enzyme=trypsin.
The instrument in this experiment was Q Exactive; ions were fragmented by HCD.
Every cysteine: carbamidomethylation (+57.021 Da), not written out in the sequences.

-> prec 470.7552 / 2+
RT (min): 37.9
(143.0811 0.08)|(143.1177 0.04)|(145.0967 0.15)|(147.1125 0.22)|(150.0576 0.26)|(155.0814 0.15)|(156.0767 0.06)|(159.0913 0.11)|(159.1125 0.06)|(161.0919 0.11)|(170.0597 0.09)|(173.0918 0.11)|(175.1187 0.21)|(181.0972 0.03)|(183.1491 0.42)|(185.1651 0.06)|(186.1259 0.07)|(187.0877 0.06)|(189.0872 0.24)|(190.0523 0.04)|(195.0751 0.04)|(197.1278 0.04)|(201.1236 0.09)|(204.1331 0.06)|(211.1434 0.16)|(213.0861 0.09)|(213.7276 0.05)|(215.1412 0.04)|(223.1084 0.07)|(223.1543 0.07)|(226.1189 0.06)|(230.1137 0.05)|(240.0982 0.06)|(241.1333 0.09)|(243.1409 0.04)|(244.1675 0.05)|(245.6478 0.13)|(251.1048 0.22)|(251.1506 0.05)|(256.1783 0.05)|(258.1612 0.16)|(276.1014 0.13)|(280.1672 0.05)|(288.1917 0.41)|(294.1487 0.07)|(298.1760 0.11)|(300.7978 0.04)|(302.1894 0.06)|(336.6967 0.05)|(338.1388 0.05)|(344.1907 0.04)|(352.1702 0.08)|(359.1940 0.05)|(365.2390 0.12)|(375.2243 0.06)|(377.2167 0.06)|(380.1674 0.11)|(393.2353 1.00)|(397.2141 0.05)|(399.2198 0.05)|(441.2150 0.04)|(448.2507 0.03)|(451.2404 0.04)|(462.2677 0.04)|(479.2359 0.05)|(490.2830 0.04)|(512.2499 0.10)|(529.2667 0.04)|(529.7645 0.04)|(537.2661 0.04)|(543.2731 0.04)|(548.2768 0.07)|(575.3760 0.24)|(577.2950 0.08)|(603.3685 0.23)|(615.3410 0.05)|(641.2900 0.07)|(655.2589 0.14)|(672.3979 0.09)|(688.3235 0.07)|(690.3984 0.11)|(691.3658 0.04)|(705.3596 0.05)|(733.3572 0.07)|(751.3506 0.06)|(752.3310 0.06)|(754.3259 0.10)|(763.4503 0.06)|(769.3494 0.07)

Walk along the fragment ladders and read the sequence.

The precursor at m/z 470.7552 with charge 2+ has a neutral mass of 939.496 Da.

y ladder (C-terminus first), start = water + proton (19.018):
y1 150.0576: +131.0398 = M
y2 251.1048: +101.0472 = T
y3 338.1388: +87.0340 = S
y5 548.2768: +210.1380 = maybe L/I + P; order not shown
Gap from the last y ion to MH+: 392.23 = an unresolved gap

b ladder from the N-terminus, baseline proton = 1.007:
b2 256.1783: +255.1710 = maybe R + V; order not shown
b3 393.2353: +137.0570 = H
b4 490.2830: +97.0477 = P
b5 603.3685: +113.0855 = L/I
b6 690.3984: +87.0299 = S
Last b -> MH+ - H2O (whole peptide): 232.09 = maybe M + T; order not shown

These singly charged ions give only part of the sequence: [gap 255.1710]HPLSTM. Mass does not tell L from I, so L stands for either.

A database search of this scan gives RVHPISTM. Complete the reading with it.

RV weighs 255.170, for the gap of 255.1710.
Peptide mass: 939.496 Da (calculated).

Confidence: 0.95
Peaks accounted for: 150.0576 y1 | 251.1048 y2 | 338.1388 y3 | 548.2768 y5 | 256.1783 b2 | 393.2353 b3 | 490.2830 b4 | 245.6478 b4(2+) | 603.3685 b5 | 302.1894 b5(2+) | 690.3984 b6 | 375.2243 b3-18 | 672.3979 b6-18 | 336.6967 b6-18(2+) | 365.2390 a3 | 575.3760 a5 | 280.1672 int(PIS-18) | 298.1760 int(PIS) | 399.2198 int(PIST)